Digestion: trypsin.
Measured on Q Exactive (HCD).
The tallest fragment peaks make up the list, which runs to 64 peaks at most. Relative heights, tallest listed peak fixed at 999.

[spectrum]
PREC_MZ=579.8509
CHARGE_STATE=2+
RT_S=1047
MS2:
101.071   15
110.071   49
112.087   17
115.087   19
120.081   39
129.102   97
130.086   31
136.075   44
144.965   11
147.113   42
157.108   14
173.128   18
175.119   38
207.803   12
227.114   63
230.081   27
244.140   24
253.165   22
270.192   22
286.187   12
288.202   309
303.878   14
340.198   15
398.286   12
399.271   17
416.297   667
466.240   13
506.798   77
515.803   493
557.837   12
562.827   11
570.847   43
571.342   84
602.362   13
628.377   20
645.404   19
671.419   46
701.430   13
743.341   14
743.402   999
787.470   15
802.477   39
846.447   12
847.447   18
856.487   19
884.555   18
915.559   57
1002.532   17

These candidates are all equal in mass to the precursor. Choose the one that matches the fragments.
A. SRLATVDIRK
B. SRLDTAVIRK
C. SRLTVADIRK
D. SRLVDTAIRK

The answer is C. Totals of matched b and y ions: 9 for A, 8 for B, 11 for C and 8 for D.

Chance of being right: 0.99
Assigned peaks: 112.087 -> imm(R-17); 129.102 -> y1-18; 130.086 -> y1-17; 147.113 -> y1; 227.114 -> b2-17; 244.140 -> b2; 270.192 -> internal RL; 286.187 -> y2-17; 340.198 -> b3-17; 398.286 -> y3-18; 399.271 -> y3-17; 416.297 -> y3; 506.798 -> b9^2; 570.847 -> precursor-18^2; 571.342 -> precursor-17^2; 602.362 -> y5; 628.377 -> b6; 701.430 -> y6; 743.402 -> b7; 802.477 -> y7; 856.487 -> b8; 915.559 -> y8